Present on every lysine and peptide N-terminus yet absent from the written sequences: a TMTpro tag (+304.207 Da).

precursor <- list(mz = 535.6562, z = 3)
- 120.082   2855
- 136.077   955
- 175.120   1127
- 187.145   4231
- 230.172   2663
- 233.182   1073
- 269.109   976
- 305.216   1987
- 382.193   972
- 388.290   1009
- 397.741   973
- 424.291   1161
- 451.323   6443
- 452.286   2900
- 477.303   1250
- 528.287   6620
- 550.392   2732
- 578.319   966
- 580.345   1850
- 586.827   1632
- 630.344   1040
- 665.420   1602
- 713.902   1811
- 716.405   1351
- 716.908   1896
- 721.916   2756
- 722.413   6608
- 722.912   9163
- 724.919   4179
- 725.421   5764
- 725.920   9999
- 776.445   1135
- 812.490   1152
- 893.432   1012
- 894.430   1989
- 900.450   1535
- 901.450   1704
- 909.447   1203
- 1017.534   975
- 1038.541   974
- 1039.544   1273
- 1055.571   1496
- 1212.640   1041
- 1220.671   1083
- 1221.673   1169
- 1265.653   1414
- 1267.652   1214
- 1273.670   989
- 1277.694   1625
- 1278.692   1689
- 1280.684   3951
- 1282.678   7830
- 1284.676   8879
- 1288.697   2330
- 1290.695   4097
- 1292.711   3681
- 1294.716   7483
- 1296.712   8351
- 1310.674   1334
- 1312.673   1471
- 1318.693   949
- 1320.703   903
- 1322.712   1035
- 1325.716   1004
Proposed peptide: FQGRFDVK
Confidence: very high, 99%
Formula: C62[13C]14H119N15[15N]4O18
Intensity explained: 20%
Cleavages seen: 6 of 7
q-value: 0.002
Annotated peaks: 120.082 imm F, 305.216 whole tag, 397.741 y4-H2O^2, 424.291 a1, 451.323 y1, 452.286 b1, 528.287 b6^2, 550.392 y2, 580.345 b2, 665.420 y3, 776.445 b4-NH3, 812.490 y4, 1038.541 b6-NH3, 1055.571 b6

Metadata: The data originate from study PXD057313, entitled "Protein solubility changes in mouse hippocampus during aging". Taxonomy: Mus musculus. Experimental condition: run type: fraction series; material: hippocampus; fraction: 10. The proteins were cleaved with trypsin. Instrument: Orbitrap Exploris 480, HCD.